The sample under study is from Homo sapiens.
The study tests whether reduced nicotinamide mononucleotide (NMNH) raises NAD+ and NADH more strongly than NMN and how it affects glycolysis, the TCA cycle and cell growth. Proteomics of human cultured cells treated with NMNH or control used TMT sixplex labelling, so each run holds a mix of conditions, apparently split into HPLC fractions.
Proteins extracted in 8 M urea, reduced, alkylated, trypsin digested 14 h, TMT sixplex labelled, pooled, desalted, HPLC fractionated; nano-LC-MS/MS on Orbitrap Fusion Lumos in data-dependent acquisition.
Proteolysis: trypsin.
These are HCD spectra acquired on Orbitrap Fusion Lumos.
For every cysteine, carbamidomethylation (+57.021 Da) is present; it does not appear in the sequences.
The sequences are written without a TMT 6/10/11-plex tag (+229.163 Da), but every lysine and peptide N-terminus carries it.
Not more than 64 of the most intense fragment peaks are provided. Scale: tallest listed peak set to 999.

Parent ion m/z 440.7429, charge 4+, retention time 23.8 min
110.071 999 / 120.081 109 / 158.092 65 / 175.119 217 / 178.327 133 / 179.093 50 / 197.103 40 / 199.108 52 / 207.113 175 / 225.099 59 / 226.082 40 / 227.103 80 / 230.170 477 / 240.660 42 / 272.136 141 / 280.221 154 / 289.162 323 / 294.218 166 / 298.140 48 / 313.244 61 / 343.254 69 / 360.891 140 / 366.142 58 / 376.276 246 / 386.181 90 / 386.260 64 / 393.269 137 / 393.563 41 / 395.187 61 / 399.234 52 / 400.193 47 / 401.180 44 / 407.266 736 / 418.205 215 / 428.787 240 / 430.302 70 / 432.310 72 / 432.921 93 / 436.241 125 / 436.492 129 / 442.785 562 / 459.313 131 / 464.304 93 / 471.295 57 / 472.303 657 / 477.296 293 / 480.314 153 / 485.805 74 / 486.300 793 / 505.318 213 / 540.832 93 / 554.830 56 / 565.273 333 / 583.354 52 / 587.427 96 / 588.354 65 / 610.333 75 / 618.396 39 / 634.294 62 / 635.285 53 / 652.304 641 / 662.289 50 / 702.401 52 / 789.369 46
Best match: KPEASHSFENR (confidence 0.99)
Chemical formula: C71[13C]8H124N20[15N]2O23
Monoisotopic mass: 1758.9419 Da
Precursor mass error: +0.4 ppm
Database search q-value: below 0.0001
Species: Homo sapiens
Precursor neutral mass: 1758.942 Da
Annotation: 110.071 immonium H | 120.081 immonium F | 158.092 y1-NH3 | 175.119 y1 | 197.103 internal-SH-CO | 199.108 internal-PE-CO | 225.099 internal-SH | 227.103 internal-PE | 230.170 cleaved tag | 272.136 y2-NH3 | 289.162 y2 | 294.218 b1++ | 298.140 internal-PEA | 386.181 y6-H2O++ | 395.187 y6++ | 399.234 b7+++ | 400.193 y3-H2O | 401.180 y3-NH3 | 407.266 b3++ | 418.205 y3 | 436.241 p-H2O++++ | 436.492 p-NH3++++ | 442.785 b4++ | 477.296 b5-H2O++ | 486.300 b5++ | 554.830 b6++ | 565.273 y4 | 587.427 b1 | 634.294 y5-H2O | 635.285 y5-NH3 | 652.304 y5 | 789.369 y6